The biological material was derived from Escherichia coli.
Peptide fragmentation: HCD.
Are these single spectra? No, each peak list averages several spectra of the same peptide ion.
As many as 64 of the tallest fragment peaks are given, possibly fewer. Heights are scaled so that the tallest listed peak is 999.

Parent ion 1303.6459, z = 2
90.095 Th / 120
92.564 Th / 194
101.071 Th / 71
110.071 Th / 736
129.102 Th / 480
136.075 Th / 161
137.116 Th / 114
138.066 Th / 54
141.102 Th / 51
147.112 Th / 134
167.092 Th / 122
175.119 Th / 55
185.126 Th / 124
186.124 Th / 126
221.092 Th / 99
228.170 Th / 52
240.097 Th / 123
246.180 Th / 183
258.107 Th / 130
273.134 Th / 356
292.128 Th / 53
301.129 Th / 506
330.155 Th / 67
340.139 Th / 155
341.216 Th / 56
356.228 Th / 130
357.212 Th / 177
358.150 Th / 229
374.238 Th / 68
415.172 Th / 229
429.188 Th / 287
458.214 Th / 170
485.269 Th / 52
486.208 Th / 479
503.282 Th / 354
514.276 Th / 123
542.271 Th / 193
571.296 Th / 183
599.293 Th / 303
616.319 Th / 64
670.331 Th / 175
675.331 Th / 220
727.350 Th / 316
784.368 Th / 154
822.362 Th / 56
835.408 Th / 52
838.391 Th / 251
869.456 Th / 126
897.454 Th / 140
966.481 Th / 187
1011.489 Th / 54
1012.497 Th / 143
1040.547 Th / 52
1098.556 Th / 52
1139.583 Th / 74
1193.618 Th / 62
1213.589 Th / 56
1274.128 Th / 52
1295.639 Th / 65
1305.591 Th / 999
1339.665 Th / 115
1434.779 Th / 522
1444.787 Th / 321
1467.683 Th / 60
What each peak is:
- 110.071: imm H
- 129.102: y(1)-H2O
- 486.208: b(4)
- 503.282: y(4)
- 727.350: b(6)
- 599.293: b(5)
- 838.391: y(7)
- 358.150: b(2)
- 415.172: b(3)
- 675.331: y(6)
- 966.481: y(8)
- 571.296: a(5)
- 246.180: y(2)
- 357.212: y(3)-NH3
- 670.331: b(12)++
- 458.214: a(4)
- 136.075: imm Y
- 340.139: b(2)-H2O
- 784.368: b(7)
- 897.454: b(8)
- 147.112: y(1)
- 258.107: internal EQ
- 356.228: y(3)-H2O
- 869.456: a(8)
- 185.126: internal AL
- 240.097: internal EQ-H2O
- 1339.665: b(12)
- 221.092: internal YG
- 1139.583: b(10)
- 101.071: imm Q
- 374.238: y(3)
- 330.155: a(2)
- 1193.618: b(11)-NH3
- 1467.683: y(13)
- 1011.489: b(9)
- 228.170: y(2)-H2O
- 485.269: y(4)-H2O
Top hit: HY[+57.0215]GALQGLNKAETAEKYGDEQVK
Posterior probability: 0.99
PTMs: carbamidomethylation on Y2
Elemental formula: C113H176N32O39
Protein match: 2,3-bisphosphoglycerate-dependent phosphoglycerate mutase (gpmA, P62707)
Location: 91-113